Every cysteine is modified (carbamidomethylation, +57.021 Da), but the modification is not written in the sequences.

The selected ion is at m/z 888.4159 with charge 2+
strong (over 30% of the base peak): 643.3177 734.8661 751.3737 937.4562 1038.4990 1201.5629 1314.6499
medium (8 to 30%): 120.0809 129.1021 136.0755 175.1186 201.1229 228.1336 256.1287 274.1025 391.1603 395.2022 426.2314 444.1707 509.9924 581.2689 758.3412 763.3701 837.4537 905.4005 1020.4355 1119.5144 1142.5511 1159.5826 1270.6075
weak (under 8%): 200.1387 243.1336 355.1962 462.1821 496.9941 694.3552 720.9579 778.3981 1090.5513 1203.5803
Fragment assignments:
mz,ion
1038.4990,y9
751.3737,y7
1201.5629,y10
937.4562,y8
1314.6499,y11
581.2689,y5
395.2022,y3
274.1025,int(SGE)
136.0755,Y immonium
444.1707,b5-H2O
175.1186,y1
228.1336,int(GLG)
694.3552,y6
462.1821,b5
243.1336,int(EL)
First choice: TSSGELYTWGLGEYGR [near certain, 99%]
Mods: none | Calculated monoisotopic mass: 1774.8162 Da | Precursor mass error: +0.6 ppm | Bonds covered: 9 of 15 | Protein: E3 ubiquitin-protein ligase HERC2 (HERC2, O95714) | Residues: 3115-3130 | Stretches of unproven order: T1-E5, G12-E13, Y14-G15

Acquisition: The sample is from Homo sapiens. Fragmentation was carried out by HCD.